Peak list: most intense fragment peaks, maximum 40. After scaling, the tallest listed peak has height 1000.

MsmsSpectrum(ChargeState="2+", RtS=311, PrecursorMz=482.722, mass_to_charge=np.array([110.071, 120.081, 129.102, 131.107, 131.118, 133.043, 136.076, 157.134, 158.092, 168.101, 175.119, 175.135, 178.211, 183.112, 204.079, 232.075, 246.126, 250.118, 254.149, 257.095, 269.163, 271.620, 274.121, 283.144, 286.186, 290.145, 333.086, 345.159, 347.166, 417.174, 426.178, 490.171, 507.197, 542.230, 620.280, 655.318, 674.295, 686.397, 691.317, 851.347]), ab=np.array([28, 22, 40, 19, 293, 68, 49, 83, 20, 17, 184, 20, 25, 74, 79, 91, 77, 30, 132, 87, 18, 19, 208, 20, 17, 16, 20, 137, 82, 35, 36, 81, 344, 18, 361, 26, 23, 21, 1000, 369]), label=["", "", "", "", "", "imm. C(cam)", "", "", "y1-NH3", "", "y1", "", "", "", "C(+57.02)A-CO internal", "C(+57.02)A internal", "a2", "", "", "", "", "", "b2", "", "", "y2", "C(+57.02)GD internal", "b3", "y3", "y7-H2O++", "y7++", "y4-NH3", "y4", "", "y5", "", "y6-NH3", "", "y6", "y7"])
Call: LC(+57.02)AIC(+57.02)GDR
Reliability: 60%
Other contenders: IC(+57.02)AIC(+57.02)GDR (confidence 35%)
The I/L forms fit the peaks equally well.
Observed mass: 963.429 Da

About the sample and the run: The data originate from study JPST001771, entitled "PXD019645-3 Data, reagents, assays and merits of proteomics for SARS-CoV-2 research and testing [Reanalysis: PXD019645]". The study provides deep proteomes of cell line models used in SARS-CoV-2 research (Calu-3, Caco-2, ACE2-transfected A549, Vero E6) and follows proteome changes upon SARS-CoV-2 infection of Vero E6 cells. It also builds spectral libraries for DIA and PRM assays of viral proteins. Experimental condition: material: cells. Digested with trypsin. Acquired on Orbitrap Fusion Lumos.